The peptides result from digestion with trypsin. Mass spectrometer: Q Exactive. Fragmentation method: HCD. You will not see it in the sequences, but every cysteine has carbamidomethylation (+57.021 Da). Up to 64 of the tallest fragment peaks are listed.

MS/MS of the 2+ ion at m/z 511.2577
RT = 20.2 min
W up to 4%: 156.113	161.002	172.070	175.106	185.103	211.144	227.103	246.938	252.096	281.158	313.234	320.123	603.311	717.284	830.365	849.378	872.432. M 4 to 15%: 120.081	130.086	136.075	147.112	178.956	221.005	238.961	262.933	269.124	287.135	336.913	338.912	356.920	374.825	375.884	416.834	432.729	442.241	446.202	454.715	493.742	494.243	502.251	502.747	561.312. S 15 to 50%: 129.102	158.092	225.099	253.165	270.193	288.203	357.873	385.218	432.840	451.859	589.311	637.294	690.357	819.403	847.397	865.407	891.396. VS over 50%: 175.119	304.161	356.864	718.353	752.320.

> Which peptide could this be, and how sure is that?
IRDGFEER
Estimated confidence: confident

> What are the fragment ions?
175.119 y1+, 304.161 y2+, 637.294 y5+, 752.320 y6+, 454.715 y7++, 270.193 b2+, 385.218 b3+, 442.241 b4+, 589.311 b5+, 718.353 b6+, 847.397 b7+, 158.092 y1-NH3+, 287.135 y2-NH3+, 891.396 y7-NH3+, 446.202 y7-NH3++, 253.165 b2-NH3+, 830.365 b7-NH3+, 561.312 a5+, 690.357 a6+, 819.403 a7+, 502.251 precursor-H2O++, 502.747 precursor-NH3++, 320.123 DGF internal, 120.081 imm(F)